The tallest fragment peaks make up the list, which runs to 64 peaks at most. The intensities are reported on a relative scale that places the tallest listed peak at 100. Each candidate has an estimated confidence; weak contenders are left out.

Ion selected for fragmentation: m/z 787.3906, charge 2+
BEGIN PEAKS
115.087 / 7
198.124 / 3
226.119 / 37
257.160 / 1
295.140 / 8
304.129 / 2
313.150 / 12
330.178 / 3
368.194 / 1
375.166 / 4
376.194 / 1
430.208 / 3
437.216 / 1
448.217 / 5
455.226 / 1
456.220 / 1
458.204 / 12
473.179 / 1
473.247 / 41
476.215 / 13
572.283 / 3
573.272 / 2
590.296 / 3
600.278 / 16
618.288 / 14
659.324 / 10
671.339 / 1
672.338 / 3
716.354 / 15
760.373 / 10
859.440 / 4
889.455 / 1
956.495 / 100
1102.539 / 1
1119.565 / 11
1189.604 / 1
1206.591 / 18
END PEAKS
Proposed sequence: AAPQSYPVTWPGSGR (99%)
Mods: none
Molecular formula: C71H104N20O21
Intensity explained: 89%
Cleavages seen: 9 of 14
From protein: Protein FAM163A (FAM163A, Q96GL9)
Organism: Homo sapiens
Neutral mass: 1572.767 Da
Order not shown by the fragments: P3-Q4, G12-R15
Peak labels: 376.19 y4+; 473.25 y5+; 659.32 y6+; 760.37 y7+; 859.44 y8+; 956.50 y9+; 1119.57 y10+; 1206.59 y11+; 716.35 y13++; 368.19 b4+; 455.23 b5+; 618.29 b6+; 456.22 y5-NH3+; 1102.54 y10-NH3+; 437.22 b5-H2O+; 600.28 b6-H2O+; 115.09 a2+; 590.30 a6+; 198.12 internal PQ-CO; 226.12 internal PQ; 295.14 internal PQS-H2O; 313.15 internal PQS; 476.22 internal PQSY; 672.34 internal PQSYPV

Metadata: The origin of the sample is Homo sapiens. Fragmentation used: HCD.